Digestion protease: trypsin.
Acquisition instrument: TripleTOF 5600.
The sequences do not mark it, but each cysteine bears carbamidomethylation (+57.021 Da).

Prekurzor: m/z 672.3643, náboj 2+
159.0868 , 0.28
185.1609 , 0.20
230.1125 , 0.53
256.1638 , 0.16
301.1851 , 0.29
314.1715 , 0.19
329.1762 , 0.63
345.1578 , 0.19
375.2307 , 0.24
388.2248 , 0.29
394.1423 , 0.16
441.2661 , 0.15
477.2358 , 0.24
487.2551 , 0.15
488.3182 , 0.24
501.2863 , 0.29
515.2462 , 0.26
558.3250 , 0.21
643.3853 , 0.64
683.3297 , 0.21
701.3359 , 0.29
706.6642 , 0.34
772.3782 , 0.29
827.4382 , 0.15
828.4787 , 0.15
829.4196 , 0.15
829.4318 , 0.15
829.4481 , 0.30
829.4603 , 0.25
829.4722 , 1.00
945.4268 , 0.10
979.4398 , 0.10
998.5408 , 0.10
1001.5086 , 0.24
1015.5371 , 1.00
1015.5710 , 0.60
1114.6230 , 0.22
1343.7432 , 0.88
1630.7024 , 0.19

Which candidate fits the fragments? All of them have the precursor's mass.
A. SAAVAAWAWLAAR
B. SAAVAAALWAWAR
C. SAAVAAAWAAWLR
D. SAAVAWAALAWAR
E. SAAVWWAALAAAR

SAAVWWAALAAAR, labeled E.

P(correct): 0.99
Fragment ions: 230.11 b3+, 256.16 int(AAL), 301.19 a4+, 329.18 b4+, 388.22 y4+, 643.39 y7+, 683.33 b6-H2O+, 701.34 b6+, 772.38 b7+, 829.47 y8+, 1015.54 y9+, 1114.62 y10+